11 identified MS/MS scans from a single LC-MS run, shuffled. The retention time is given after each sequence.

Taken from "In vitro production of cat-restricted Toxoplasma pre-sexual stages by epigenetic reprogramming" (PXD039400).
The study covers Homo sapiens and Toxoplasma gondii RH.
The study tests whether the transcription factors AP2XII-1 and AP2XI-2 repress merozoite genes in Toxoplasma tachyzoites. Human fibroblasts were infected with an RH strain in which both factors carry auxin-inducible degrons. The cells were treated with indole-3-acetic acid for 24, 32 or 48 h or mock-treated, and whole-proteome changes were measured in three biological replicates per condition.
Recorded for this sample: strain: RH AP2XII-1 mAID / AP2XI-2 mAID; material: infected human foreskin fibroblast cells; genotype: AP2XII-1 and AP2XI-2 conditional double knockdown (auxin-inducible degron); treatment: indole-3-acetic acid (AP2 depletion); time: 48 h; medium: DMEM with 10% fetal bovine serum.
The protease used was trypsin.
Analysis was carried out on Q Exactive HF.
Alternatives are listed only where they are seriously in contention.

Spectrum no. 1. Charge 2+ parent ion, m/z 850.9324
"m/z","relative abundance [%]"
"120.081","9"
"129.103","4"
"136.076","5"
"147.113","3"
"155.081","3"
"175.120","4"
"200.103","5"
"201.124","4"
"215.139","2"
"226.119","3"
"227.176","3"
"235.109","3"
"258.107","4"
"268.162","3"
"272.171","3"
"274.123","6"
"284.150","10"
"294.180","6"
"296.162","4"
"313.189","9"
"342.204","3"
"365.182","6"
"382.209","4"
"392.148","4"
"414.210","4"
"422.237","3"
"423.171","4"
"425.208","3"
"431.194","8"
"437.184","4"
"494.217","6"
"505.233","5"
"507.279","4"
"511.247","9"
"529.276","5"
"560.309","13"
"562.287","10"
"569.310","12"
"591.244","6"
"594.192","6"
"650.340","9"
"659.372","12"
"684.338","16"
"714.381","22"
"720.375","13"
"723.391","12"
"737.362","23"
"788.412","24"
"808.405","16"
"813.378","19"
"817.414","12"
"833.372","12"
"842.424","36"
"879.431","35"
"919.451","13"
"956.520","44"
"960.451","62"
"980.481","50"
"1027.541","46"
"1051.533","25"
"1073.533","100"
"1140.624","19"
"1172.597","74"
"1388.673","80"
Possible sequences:
1. QALSEVLFEDFQFK	99%
Matched peaks:
y1+: 147.11
y2+: 294.18
y3+: 422.24
y4+: 569.31
y5+: 684.34
y6+: 813.38
y7+: 960.45
y8+: 1073.53
y9+: 1172.60
y11+: 1388.67
b2+: 200.10
b3+: 313.19
y1-H2O+: 129.10
b3-NH3+: 296.16
b4-H2O+: 382.21
b5-H2O+: 511.25
precursor-NH3++: 842.42
internal LS: 201.12
internal EVL: 342.20
internal FED: 392.15
internal LFED: 505.23
immonium F: 120.08
Probably co-isolated: LC[Carbamidomethyl]YVALDFEQEMATAASSSSLEK/3 at m/z 850.73, with b2+ 274.12, b3+ 437.18, y6+ 650.34, b6+ 720.38, y8+ 808.41, y11+ 1051.53
Recorded at 287.0 min

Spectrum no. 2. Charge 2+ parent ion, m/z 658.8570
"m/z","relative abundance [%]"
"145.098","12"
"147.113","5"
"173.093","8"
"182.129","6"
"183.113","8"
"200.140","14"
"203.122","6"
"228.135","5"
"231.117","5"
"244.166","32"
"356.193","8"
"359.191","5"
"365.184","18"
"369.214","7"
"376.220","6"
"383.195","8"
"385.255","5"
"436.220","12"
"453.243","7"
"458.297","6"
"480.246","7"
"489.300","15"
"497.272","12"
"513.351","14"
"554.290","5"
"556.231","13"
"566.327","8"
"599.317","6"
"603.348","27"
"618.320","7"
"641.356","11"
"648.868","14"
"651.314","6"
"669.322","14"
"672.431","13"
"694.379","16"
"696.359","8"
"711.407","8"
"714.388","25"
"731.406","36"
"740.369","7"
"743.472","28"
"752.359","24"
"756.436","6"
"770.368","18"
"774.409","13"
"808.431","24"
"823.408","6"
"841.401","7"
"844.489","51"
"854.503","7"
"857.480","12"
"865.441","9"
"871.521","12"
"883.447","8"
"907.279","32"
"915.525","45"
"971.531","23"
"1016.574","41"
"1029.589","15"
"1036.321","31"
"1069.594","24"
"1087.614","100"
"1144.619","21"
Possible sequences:
1. TADGTQATLTIPK	99%
Matched peaks:
y1+: 147.11
y2+: 244.17
y4+: 458.30
y6+: 672.43
y7+: 743.47
y8+: 871.52
y10+: 1029.59
y11+: 1144.62
b2+: 173.09
y8-NH3+: 854.50
y12-H2O++: 599.32
b6-H2O+: 556.23
b9-H2O+: 841.40
a2+: 145.10
Probably co-isolated: QVATALQNLQTK/2 at m/z 657.87, with b2+ 228.14, y3+ 376.22, y4+ 489.30, y5+ 603.35, y6+ 731.41, y7+ 844.49, y8+ 915.53, y9+ 1016.57, y10+ 1087.61
Recorded at 62.4 min

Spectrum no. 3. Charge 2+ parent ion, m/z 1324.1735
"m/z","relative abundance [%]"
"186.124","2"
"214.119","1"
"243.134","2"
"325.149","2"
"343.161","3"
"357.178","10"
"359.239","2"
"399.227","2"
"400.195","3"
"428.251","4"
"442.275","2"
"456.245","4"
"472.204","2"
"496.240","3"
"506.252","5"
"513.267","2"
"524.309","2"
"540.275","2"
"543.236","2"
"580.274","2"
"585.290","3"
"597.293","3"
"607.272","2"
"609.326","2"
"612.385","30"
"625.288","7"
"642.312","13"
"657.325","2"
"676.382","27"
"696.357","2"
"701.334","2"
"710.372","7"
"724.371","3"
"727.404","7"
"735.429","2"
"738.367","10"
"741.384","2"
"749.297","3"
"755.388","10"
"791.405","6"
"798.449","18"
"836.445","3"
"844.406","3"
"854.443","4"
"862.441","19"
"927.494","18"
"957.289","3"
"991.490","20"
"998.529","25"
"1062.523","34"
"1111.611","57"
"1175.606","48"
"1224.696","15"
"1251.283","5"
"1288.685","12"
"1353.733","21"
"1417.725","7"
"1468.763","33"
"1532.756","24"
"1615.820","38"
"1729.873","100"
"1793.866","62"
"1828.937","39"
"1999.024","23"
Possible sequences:
1. IENVEGLVNFDEILAEADGIM[Oxidation]IAR	99%
Matched peaks:
y3+: 359.24
y6+: 676.38
y7+: 791.41
y8+: 862.44
y9+: 991.49
y10+: 1062.52
y11+: 1175.61
y12+: 1288.69
y13+: 1417.73
y14+: 1532.76
y16+: 1793.87
b2+: 243.13
b3+: 357.18
b4+: 456.25
b5+: 585.29
b6+: 642.31
b7+: 755.39
y4-CH4SO+: 442.28
y6-CH4SO+: 612.39
y7-CH4SO+: 727.40
y8-CH4SO+: 798.45
y9-CH4SO+: 927.49
y10-CH4SO+: 998.53
y11-CH4SO+: 1111.61
y12-CH4SO+: 1224.70
y13-CH4SO+: 1353.73
y14-CH4SO+: 1468.76
y15-CH4SO+: 1615.82
y16-CH4SO+: 1729.87
y17-CH4SO+: 1828.94
b6-NH3+: 625.29
b7-NH3+: 738.37
b8-H2O+: 836.45
a4+: 428.25
internal ENV-H2O: 325.15
internal ENV: 343.16
internal ENVE: 472.20
Recorded at 345.5 min

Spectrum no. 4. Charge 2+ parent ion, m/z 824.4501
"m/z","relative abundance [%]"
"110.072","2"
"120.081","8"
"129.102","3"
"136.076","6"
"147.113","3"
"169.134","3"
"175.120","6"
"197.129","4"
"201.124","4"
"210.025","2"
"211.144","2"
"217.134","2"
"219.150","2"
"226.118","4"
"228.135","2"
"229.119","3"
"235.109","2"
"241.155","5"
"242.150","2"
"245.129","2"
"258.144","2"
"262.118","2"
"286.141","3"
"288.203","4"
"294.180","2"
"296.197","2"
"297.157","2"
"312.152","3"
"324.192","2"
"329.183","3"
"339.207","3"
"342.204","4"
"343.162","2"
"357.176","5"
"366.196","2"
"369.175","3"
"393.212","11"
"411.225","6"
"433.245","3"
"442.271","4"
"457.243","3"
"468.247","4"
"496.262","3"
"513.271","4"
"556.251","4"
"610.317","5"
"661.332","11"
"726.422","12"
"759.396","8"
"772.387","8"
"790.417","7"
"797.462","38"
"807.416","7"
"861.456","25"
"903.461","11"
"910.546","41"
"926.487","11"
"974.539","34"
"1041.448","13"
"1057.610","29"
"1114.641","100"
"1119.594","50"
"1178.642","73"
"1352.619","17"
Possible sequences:
1. LADGLGFLAM[Oxidation]NLQLR	99%
Matched peaks:
y1+: 175.12
y2+: 288.20
y6+: 790.42
y7+: 861.46
y8+: 974.54
y10+: 1178.64
b4+: 357.18
y6-CH4SO+: 726.42
y7-CH4SO+: 797.46
y8-CH4SO+: 910.55
y9-CH4SO+: 1057.61
y10-CH4SO+: 1114.64
y14-NH3++: 759.40
a4+: 329.18
internal GLG: 228.14
internal DGL: 286.14
internal DGLG: 343.16
immonium F: 120.08
Recorded at 257.8 min

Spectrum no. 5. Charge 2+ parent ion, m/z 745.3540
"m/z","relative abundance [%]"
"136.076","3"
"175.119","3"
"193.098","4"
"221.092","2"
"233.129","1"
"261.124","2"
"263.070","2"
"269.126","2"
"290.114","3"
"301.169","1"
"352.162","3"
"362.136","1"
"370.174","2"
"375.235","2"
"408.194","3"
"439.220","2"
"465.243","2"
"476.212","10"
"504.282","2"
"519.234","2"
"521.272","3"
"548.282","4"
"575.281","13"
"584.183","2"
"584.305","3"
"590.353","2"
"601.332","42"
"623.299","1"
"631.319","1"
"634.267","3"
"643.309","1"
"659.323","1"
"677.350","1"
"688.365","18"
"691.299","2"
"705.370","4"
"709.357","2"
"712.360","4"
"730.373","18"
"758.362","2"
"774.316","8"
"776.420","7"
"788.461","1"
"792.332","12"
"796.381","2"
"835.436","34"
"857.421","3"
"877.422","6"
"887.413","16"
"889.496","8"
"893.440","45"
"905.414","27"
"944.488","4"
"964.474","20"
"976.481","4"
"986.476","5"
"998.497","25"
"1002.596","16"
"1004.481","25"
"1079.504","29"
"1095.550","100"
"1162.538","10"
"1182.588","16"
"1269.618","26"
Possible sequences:
1. GYSSPYFLVGEDR	99%
Matched peaks:
y1+: 175.12
y4+: 476.21
y5+: 575.28
y6+: 688.37
y7+: 835.44
y8+: 998.50
y9+: 1095.55
y9++: 548.28
y10+: 1182.59
y11+: 1269.62
b2+: 221.09
b3-H2O+: 290.11
a2+: 193.10
internal PY-CO: 233.13
internal PY: 261.12
internal PYF: 408.19
immonium Y: 136.08
Recorded at 125.3 min

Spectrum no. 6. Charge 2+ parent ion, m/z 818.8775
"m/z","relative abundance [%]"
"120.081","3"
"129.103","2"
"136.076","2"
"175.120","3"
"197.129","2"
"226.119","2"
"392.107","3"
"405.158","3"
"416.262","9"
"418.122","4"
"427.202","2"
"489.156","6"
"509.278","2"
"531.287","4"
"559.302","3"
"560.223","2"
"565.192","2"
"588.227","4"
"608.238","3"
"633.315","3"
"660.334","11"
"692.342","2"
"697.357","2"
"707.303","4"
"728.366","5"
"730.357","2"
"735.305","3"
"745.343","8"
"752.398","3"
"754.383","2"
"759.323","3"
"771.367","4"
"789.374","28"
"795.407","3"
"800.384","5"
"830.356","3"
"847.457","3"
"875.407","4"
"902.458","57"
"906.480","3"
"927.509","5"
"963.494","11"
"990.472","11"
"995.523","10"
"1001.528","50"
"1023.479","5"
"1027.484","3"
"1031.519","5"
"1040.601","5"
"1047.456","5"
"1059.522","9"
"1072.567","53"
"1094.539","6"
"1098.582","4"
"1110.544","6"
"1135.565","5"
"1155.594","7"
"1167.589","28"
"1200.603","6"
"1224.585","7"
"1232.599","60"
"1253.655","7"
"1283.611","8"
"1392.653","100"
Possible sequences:
1. FPC[Carbamidomethyl]C[Carbamidomethyl]AVLEEDLAGR	99%
Matched peaks:
y1+: 175.12
y4+: 416.26
y5+: 531.29
y6+: 660.33
y7+: 789.37
y8+: 902.46
y9+: 1001.53
y10+: 1072.57
y11+: 1232.60
y13++: 745.34
b3+: 405.16
b4+: 565.19
b6+: 735.31
y7-H2O+: 771.37
a6+: 707.30
internal C[Carbamidomethyl]C[Carbamidomethyl]A: 392.11
internal PC[Carbamidomethyl]C[Carbamidomethyl]: 418.12
internal PC[Carbamidomethyl]C[Carbamidomethyl]A: 489.16
internal PC[Carbamidomethyl]C[Carbamidomethyl]AV: 588.23
immonium F: 120.08
Recorded at 155.7 min

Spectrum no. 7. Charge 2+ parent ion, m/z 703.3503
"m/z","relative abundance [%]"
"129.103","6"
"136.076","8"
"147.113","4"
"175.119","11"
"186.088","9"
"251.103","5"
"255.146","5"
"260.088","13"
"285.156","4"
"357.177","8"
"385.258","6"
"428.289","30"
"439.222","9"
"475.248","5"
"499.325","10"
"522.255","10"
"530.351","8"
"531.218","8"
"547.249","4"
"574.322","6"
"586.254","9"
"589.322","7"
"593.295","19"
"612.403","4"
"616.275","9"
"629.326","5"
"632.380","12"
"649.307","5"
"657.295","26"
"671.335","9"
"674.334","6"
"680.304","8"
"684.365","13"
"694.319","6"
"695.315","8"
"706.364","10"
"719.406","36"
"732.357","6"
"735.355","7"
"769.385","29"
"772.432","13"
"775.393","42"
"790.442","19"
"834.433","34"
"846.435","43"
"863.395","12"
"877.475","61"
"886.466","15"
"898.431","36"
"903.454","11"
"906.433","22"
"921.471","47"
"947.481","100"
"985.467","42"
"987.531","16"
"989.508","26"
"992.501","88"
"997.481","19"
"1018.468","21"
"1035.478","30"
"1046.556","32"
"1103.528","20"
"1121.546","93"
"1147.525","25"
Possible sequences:
1. ANVEDSASGSLSLR	99%
Matched peaks:
y1+: 175.12
y6+: 632.38
y7+: 719.41
y8+: 790.44
y9+: 877.48
y10+: 992.50
y11+: 1121.55
b2+: 186.09
b3+: 285.16
y8-H2O+: 772.43
y11-H2O+: 1103.53
Probably co-isolated: SGDYSGAIAM[Oxidation]YEK/2 at m/z 704.31, with y1+ 147.11, b3+ 260.09, y3+ 439.22, y4+ 586.25, y5+ 657.30, y8+ 898.43, y9+ 985.47
Recorded at 58.8 min

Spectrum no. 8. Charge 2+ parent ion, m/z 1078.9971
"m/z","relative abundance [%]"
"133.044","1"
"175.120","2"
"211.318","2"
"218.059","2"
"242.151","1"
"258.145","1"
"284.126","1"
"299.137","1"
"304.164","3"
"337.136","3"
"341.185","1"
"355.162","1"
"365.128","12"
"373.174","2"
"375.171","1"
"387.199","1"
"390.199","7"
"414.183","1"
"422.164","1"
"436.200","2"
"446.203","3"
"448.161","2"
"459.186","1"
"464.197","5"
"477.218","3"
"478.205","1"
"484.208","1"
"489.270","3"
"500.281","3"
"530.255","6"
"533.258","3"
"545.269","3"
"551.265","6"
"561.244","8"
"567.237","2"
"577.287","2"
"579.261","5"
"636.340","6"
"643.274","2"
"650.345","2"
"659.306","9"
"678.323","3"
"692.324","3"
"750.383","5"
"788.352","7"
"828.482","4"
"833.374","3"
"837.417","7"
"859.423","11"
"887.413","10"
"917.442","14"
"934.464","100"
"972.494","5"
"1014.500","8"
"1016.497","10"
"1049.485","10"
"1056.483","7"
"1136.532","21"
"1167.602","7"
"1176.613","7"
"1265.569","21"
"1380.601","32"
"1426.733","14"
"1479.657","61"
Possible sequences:
1. TLC[Carbamidomethyl]GFVVDESDPSNFVNEK	99%
Matched peaks:
y3+: 390.20
y4+: 489.27
y5+: 636.34
y6+: 750.38
y7+: 837.42
y8+: 934.46
y9+: 1049.49
y10+: 1136.53
y11+: 1265.57
y12+: 1380.60
y13+: 1479.66
b3+: 375.17
b5+: 579.26
b6+: 678.32
y2-H2O+: 258.15
y3-NH3+: 373.17
y8-NH3+: 917.44
b4-H2O+: 414.18
b5-H2O+: 561.24
a5+: 551.27
internal C[Carbamidomethyl]G: 218.06
internal PSN: 299.14
internal GFV: 304.16
internal C[Carbamidomethyl]GF: 365.13
internal PSNF: 446.20
internal C[Carbamidomethyl]GFV: 464.20
immonium C(cam): 133.04
Recorded at 159.5 min

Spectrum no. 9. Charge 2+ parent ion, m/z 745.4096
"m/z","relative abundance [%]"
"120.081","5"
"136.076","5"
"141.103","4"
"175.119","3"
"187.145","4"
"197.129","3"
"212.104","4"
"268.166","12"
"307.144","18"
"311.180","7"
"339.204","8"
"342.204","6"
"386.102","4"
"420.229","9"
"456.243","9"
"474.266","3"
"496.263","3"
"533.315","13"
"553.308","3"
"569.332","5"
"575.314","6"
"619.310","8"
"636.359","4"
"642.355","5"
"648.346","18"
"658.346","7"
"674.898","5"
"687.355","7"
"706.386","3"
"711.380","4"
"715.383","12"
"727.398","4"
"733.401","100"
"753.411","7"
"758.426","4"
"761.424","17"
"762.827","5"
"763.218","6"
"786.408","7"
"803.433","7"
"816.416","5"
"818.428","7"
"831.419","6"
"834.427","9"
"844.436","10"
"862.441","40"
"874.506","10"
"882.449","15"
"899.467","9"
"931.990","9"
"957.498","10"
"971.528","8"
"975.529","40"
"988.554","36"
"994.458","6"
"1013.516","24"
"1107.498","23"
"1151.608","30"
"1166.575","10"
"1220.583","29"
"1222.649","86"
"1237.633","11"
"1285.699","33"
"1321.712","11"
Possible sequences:
1. APVAYNLLDLIC[Carbamidomethyl]K	99%
Matched peaks:
y2+: 307.14
y3+: 420.23
y4+: 533.32
y5+: 648.35
y6+: 761.42
y7+: 874.51
y8+: 988.55
y9+: 1151.61
y10+: 1222.65
y11+: 1321.71
b3+: 268.17
b4+: 339.20
b9+: 957.50
y8-NH3+: 971.53
b7-H2O+: 711.38
a2+: 141.10
internal LLD: 342.20
internal NLLD: 456.24
immonium Y: 136.08
Recorded at 271.9 min

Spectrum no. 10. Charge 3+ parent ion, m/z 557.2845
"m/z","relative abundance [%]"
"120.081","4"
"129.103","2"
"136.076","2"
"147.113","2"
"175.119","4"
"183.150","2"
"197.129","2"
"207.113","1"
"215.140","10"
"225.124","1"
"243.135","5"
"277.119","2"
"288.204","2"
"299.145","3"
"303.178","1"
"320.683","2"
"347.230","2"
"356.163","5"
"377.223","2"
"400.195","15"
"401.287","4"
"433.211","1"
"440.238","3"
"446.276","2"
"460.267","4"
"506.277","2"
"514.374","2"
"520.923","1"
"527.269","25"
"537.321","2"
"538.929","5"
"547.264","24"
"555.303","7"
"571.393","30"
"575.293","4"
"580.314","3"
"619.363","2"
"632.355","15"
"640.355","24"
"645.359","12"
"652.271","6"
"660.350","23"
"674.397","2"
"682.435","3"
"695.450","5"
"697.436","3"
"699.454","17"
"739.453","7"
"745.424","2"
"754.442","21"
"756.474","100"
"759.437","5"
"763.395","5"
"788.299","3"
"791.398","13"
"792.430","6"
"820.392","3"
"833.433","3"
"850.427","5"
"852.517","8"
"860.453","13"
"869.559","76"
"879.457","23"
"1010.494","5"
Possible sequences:
1. RAGDFLMSFSPNSIK	99%
Matched peaks:
y1+: 147.11
y3+: 347.23
y6+: 645.36
y7+: 792.43
y8+: 879.46
y8++: 440.24
y9+: 1010.49
b4+: 400.20
b5+: 547.26
b6+: 660.35
b7+: 791.40
y1-H2O+: 129.10
a6+: 632.36
a7+: 763.40
internal GDFL: 433.21
immonium F: 120.08
Recorded at 172.8 min

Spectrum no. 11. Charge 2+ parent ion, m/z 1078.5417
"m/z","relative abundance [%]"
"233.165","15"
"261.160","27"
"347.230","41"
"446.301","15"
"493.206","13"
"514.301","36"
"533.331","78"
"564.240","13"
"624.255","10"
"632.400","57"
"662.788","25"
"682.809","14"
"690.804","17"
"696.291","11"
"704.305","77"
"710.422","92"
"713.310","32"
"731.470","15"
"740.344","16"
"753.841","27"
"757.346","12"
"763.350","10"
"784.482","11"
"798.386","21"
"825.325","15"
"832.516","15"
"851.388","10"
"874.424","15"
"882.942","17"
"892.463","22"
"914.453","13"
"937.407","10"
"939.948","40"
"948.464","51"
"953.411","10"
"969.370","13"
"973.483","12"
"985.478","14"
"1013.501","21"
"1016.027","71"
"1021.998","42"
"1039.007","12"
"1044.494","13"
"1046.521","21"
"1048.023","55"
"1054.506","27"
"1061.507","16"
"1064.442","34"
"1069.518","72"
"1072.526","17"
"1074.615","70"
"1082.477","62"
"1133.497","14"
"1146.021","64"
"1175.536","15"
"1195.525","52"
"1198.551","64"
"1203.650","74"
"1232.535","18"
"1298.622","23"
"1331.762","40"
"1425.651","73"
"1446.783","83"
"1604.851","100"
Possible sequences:
1. IFMC[Carbamidomethyl]SADKENQTVVSVSLK	99%
Matched peaks:
y3+: 347.23
y4+: 446.30
y5+: 533.33
y6+: 632.40
y7+: 731.47
y8+: 832.52
y10+: 1074.62
y11+: 1203.65
y12+: 1331.76
y13+: 1446.78
y15+: 1604.85
y16++: 882.94
y17++: 948.46
y18++: 1022.00
b2+: 261.16
b7+: 825.33
b8+: 953.41
b9+: 1082.48
b11++: 662.79
b12++: 713.31
y16-NH3++: 874.42
y18-NH3++: 1013.50
b9-H2O+: 1064.44
b12-H2O++: 704.31
b13-H2O++: 753.84
b17-H2O++: 939.95
a2+: 233.17
Recorded at 110.5 min